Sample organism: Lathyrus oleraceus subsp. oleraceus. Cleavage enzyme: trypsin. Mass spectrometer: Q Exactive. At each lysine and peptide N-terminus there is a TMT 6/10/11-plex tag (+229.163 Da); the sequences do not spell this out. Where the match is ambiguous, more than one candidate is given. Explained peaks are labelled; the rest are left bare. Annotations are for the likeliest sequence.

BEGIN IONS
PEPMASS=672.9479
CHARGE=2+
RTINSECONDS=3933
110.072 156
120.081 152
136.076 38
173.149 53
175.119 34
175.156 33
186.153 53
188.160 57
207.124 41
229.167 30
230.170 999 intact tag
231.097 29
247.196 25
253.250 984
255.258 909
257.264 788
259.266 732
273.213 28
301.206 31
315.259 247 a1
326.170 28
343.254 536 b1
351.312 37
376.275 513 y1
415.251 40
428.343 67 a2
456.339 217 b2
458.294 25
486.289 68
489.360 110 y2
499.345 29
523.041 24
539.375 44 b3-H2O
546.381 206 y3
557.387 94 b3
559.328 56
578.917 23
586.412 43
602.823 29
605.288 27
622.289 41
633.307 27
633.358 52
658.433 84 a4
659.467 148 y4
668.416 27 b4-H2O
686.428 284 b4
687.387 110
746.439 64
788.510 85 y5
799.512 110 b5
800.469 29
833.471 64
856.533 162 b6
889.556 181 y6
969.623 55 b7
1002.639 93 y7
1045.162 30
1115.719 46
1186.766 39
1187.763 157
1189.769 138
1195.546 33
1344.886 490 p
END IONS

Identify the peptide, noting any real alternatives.
LITELGIK
Confidence: 95%

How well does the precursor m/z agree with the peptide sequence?
The mass error is +1.4 ppm, as the calculated m/z is 672.9470.

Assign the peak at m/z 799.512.
Ion: b5. m/z: 799.512. Corresponds to the first 5 residues (LITEL), charge 1+.

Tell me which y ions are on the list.
y1, y2, y3, y4, y5, y6 and y7.